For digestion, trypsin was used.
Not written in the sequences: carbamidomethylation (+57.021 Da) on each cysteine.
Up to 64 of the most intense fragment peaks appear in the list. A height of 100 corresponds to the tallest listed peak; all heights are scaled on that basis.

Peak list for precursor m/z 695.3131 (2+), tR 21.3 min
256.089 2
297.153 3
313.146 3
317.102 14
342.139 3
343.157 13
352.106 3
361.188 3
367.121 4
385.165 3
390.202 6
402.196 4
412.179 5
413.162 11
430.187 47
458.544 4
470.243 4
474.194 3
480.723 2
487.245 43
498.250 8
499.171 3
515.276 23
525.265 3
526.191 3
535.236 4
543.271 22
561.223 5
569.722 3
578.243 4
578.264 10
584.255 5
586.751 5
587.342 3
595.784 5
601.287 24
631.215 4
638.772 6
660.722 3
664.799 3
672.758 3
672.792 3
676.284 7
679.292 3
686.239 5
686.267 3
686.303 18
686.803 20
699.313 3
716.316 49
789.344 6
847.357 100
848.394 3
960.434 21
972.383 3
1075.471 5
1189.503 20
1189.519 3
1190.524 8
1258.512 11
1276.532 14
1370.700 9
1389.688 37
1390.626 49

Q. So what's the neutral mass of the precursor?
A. It is 1388.612 Da, since (m/z − 1.00728) × 2 gives that value.

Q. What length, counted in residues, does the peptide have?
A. 13 amino acid residues.

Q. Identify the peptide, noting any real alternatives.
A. ISNDIMDNPGDAK
Confidence in the match: 99%

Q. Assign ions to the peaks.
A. y4 at 390.202 | y5 at 487.245 | y6 at 601.287 | y7 at 716.316 | y8 at 847.357 | y9 at 960.434 | y9^2+ at 480.723 | y10 at 1075.471 | y11 at 1189.519 | y12 at 1276.532 | y12^2+ at 638.772 | b4 at 430.187 | b5 at 543.271 | b7 at 789.344 | y6-NH3 at 584.255 | y11-NH3^2+ at 586.751 | y12-H2O at 1258.512 | b3-H2O at 297.153 | b4-H2O at 412.179 | b4-NH3 at 413.162 | b5-H2O at 525.265 | a4 at 402.196 | a5 at 515.276 | precursor-H2O^2+ at 686.303 | precursor-NH3^2+ at 686.803 | internal NDI at 343.157